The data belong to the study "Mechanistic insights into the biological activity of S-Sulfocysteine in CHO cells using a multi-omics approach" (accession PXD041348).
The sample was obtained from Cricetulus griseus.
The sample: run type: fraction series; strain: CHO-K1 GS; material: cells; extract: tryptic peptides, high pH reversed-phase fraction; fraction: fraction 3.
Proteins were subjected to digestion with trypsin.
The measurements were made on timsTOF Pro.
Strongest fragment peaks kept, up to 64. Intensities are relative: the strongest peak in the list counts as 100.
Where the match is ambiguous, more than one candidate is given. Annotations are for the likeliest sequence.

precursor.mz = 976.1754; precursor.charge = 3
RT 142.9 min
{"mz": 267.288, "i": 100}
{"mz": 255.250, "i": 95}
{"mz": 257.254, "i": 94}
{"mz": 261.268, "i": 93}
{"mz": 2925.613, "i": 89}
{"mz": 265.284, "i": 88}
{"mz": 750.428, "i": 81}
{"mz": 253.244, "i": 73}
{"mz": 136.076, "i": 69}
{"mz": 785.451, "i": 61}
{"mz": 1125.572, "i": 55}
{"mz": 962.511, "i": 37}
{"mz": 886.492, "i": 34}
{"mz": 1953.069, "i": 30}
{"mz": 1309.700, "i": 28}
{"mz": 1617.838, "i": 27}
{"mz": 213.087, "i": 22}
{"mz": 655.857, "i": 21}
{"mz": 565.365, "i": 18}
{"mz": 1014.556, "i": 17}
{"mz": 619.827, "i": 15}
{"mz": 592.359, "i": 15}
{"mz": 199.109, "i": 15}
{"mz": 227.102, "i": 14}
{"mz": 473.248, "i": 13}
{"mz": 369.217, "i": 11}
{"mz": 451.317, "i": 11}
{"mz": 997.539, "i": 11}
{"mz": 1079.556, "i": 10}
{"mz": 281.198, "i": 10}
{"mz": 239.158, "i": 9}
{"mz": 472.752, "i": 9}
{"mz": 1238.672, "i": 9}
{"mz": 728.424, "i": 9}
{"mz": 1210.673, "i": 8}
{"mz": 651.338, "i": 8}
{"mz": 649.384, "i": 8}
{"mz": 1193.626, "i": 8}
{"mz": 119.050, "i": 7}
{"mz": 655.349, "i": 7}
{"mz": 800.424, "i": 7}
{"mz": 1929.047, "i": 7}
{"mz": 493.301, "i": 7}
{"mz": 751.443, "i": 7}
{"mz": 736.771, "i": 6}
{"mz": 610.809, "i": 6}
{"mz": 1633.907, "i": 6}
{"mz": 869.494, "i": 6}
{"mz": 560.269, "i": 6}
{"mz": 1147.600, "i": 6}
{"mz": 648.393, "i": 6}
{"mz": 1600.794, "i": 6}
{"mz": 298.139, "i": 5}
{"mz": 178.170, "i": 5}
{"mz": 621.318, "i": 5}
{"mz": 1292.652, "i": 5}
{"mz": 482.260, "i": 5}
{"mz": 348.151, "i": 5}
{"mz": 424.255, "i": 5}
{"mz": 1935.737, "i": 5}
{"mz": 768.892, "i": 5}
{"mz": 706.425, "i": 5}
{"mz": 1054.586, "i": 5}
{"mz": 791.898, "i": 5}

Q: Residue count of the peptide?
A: It contains 21 residues.

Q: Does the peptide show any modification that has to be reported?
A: Yes, report a TMTpro tag on the N-terminus and a TMTpro tag on K21.

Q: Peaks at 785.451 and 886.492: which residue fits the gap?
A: The spacing comes out at 101.041. That corresponds to threonine (T), residue mass 101.048.

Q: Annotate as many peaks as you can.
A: 136.076 imm(Y) | 298.139 int. APE | 451.317 y1 | 493.301 b2 | 560.269 int. PDYIA | 565.365 y2 | 592.359 b3 | 649.384 b4 | 728.424 y3 | 750.428 b5 | 785.451 y4 | 800.424 y11-H2O++ | 886.492 y5 | 962.511 b7 | 997.539 y6-NH3 | 1014.556 y6 | 1125.572 b8 | 1238.672 b9 | 1292.652 y8 | 1309.700 b10 | 1600.794 y11-NH3 | 1617.838 y11

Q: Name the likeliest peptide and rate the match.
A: [TMTpro]-STVGTPDYIAPEVFMQTGYNK[TMTpro]
How sure: very high, 99%

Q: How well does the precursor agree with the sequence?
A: The expected m/z is 976.1766, making the error -1.2 ppm.

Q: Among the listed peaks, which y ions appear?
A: y1, y2, y3, y4, y5, y6, y8 and y11.